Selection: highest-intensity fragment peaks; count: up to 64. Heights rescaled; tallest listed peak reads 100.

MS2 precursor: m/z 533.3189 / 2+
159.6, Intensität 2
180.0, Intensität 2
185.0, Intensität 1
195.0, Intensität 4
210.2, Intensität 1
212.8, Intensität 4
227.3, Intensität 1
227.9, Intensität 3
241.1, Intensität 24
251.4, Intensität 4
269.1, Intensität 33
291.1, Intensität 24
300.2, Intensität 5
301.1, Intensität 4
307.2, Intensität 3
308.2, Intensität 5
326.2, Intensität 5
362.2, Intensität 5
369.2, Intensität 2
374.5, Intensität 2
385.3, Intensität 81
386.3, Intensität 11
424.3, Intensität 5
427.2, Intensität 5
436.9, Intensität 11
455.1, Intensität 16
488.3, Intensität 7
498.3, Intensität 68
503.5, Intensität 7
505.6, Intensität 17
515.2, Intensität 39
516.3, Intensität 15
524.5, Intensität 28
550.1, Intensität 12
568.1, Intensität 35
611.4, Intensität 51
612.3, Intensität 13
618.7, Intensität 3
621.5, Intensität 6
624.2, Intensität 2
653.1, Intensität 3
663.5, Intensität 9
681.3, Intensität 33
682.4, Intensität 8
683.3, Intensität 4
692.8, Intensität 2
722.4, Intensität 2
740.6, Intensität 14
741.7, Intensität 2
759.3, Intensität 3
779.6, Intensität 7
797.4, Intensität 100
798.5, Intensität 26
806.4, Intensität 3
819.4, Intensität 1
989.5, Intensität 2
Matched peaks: 385.3 y3 | 498.3 y4 | 611.4 y5 | 740.6 y6 | 797.4 y7 | 269.1 b2 | 326.2 b3 | 455.1 b4 | 568.1 b5 | 681.3 b6 | 722.4 y6-H2O | 308.2 b3-H2O | 550.1 b5-H2O | 663.5 b6-H2O | 241.1 a2 | 427.2 a4 | 524.5 p-H2O(2+) | 386.3 y3 isotope | 612.3 y5 isotope | 682.4 b6 isotope | 741.7 y6 isotope | 798.5 y7 isotope
Suggested sequence: (+26)-ELGELIPLR
How sure: fairly confident, 85%
Precursor error: +0.2 ppm; Share of listed intensity explained: 74%; Cleavages seen: 5 of 8; Neutral mass: 1064.623 Da

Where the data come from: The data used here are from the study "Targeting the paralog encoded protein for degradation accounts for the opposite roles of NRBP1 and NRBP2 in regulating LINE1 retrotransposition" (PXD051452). Taxonomy: Homo sapiens. Sample conditions: strain: MCF-7; material: cells; extract: immunoprecipitate, in-gel trypsin digest. Protein digestion was performed with trypsin. Expect fragment mass errors of up to 0.5 m/z.